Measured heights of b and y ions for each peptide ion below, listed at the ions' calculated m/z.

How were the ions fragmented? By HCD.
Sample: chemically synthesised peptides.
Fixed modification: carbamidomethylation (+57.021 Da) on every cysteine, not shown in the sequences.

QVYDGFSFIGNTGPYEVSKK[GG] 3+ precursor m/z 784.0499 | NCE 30
<peaks>
228.134, 34.01 (b2)
261.156, 47.00 (y1)
389.251, 34.01 (y2)
391.198, 7.00 (b3)
434.232, 3.00 (y6(2+))
476.283, 100.00 (y3)
482.759, 58.01 (y7(2+))
506.225, 3.00 (b4)
511.269, 22.00 (y8(2+))
561.793, 9.00 (y9(2+))
575.351, 62.99 (y4)
703.867, 10.00 (y12(2+))
704.394, 64.01 (y5)
710.314, 8.00 (b6)
777.402, 5.00 (y13(2+))
797.346, 11.00 (b7)
820.918, 7.00 (y14(2+))
867.457, 28.00 (y6)
922.963, 5.00 (y16(2+))
944.415, 17.00 (b8)
964.510, 81.01 (y7)
1021.531, 77.00 (y8)
1057.499, 5.00 (b9)
1062.008, 4.00 (y18(2+))
1114.520, 5.00 (b10)
1122.579, 28.00 (y9)
1236.622, 11.00 (y10)
1293.643, 50.98 (y11)
1406.727, 8.00 (y12)
</peaks>

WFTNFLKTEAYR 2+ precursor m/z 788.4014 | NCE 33
<peaks>
175.119, 23.23 (y1)
334.155, 36.35 (b2)
338.182, 8.08 (y2)
384.206, 3.03 (y6(2+))
409.219, 28.27 (y3)
435.203, 15.15 (b3)
440.748, 2.02 (y7(2+))
514.282, 10.10 (y8(2+))
538.262, 22.22 (y4)
549.246, 5.05 (b4)
571.304, 19.19 (y9(2+))
621.828, 67.68 (y10(2+))
639.310, 83.84 (y5)
695.362, 49.49 (y11(2+))
696.314, 9.09 (b5)
701.346, 2.02 (b11(2+))
767.405, 93.95 (y6)
809.398, 3.03 (b6)
880.489, 83.84 (y7)
937.493, 1.01 (b7)
1027.557, 53.52 (y8)
1038.541, 2.02 (b8)
1141.600, 50.49 (y9)
1167.583, 2.02 (b9)
1238.620, 1.01 (b10)
1242.648, 100.00 (y10)
1389.716, 17.18 (y11)
1401.684, 5.05 (b11)
</peaks>

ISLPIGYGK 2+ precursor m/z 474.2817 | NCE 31
<peaks>
147.113, 1.00 (y1)
201.123, 20.00 (b2)
204.134, 6.00 (y2)
317.682, 24.00 (y6(2+))
367.198, 8.00 (y3)
374.224, 4.00 (y7(2+))
424.219, 30.00 (y4)
537.303, 11.00 (y5)
634.356, 100.00 (y6)
747.440, 18.99 (y7)
834.472, 26.00 (y8)
</peaks>

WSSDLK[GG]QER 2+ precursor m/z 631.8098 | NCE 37
<peaks>
175.119, 40.99 (y1)
274.119, 8.00 (b2)
304.162, 18.01 (y2)
394.225, 4.00 (y5(2+))
432.220, 40.99 (y3)
674.358, 48.00 (y4)
787.442, 62.01 (y5)
902.469, 30.00 (y6)
989.501, 83.01 (y7)
1076.533, 100.00 (y8)
</peaks>

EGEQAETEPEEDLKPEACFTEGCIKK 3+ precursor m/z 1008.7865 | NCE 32
<peaks>
147.113, 5.00 (y1)
187.071, 21.00 (b2)
275.208, 15.00 (y2)
316.114, 17.00 (b3)
388.292, 4.00 (y3)
444.173, 10.00 (b4)
515.210, 14.00 (b5)
548.323, 3.00 (y4)
605.344, 18.01 (y5)
607.289, 2.00 (y10(2+))
644.252, 8.00 (b6)
720.336, 29.00 (y12(2+))
734.387, 7.00 (y6)
745.300, 4.00 (b7)
784.384, 12.00 (y13(2+))
840.926, 10.00 (y14(2+))
874.342, 7.00 (b8)
898.440, 7.00 (y15(2+))
962.961, 8.00 (y16(2+))
982.503, 8.00 (y8)
1027.482, 3.00 (y17(2+))
1076.008, 91.02 (y18(2+))
1100.438, 1.00 (b10)
1140.530, 13.00 (y19(2+))
1142.533, 11.00 (y9)
1191.054, 33.01 (y20(2+))
1213.570, 12.00 (y10)
1255.575, 23.00 (y21(2+))
1291.094, 22.00 (y22(2+))
1342.613, 4.00 (y11)
1355.123, 2.00 (y23(2+))
1439.666, 100.00 (y12)
1567.761, 9.00 (y13)
1680.845, 6.00 (y14)
1795.872, 2.00 (y15)
</peaks>

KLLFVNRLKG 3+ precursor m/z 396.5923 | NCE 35
<peaks>
204.134, 30.96 (y2)
242.186, 16.67 (b2)
294.185, 2.38 (y5(2+))
317.218, 4.76 (y3)
343.719, 16.67 (y6(2+))
355.270, 14.29 (b3)
417.253, 57.15 (y7(2+))
436.279, 9.53 (b7(2+))
473.319, 9.53 (y4)
473.795, 38.11 (y8(2+))
492.821, 2.38 (b8(2+))
502.339, 16.67 (b4)
530.337, 14.29 (y9(2+))
587.362, 71.45 (y5)
686.431, 88.14 (y6)
833.499, 100.00 (y7)
871.551, 4.76 (b7)
946.583, 11.90 (y8)
</peaks>

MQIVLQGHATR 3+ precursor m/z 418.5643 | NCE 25
<peaks>
175.119, 6.00 (y1)
242.635, 7.00 (y4(2+))
260.106, 81.98 (b2)
271.146, 6.00 (y5(2+))
276.167, 8.00 (y2)
335.175, 16.00 (y6(2+))
347.204, 15.00 (y3)
373.190, 11.00 (b3)
391.717, 100.00 (y7(2+))
441.251, 85.01 (y8(2+))
472.259, 3.00 (b4)
484.263, 13.00 (y4)
497.793, 87.99 (y9(2+))
541.284, 75.98 (y5)
561.823, 18.01 (y10(2+))
669.343, 68.02 (y6)
782.427, 70.02 (y7)
881.495, 26.00 (y8)
</peaks>

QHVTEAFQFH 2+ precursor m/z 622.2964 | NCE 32
<peaks>
156.077, 100.00 (y1)
266.125, 26.00 (b2)
303.145, 52.00 (y2)
365.193, 18.99 (b3)
431.204, 17.00 (y3)
466.241, 6.00 (b4)
558.267, 13.00 (y9(2+))
578.272, 30.00 (y4)
649.309, 31.01 (y5)
666.321, 5.00 (b6)
778.352, 13.00 (y6)
813.389, 9.00 (b7)
879.400, 50.00 (y7)
941.448, 5.00 (b8)
978.468, 33.01 (y8)
</peaks>

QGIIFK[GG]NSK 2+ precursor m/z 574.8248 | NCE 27
<peaks>
147.113, 5.00 (y1)
186.087, 13.00 (b2)
234.145, 7.00 (y2)
299.171, 32.01 (b3)
348.188, 17.00 (y3)
369.201, 5.00 (y5(2+))
412.255, 4.00 (b4)
425.743, 16.00 (y6(2+))
482.285, 3.00 (y7(2+))
510.795, 2.00 (y8(2+))
590.326, 40.99 (y4)
737.394, 100.00 (y5)
801.462, 1.00 (b6)
850.478, 58.98 (y6)
963.562, 12.00 (y7)
1002.537, 3.00 (b8)
1020.584, 10.00 (y8)
</peaks>